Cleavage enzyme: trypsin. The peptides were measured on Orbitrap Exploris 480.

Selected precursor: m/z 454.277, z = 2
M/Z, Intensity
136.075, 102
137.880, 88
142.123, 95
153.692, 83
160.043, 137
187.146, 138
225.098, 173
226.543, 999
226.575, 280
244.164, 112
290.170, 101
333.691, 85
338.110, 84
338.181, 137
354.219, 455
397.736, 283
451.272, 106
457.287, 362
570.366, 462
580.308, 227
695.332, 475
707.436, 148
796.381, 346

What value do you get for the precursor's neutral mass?
It is 906.539 Da, since (m/z − 1.00728) × 2 gives that value.

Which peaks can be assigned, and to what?
570.366 (y5), 354.219 (y6²⁺), 457.287 (y4), 397.736 (y7²⁺), 707.436 (y6), 338.181 (b3), 244.164 (y2), 451.272 (b4)

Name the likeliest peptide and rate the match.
{"LSHLGRPK": "99%"}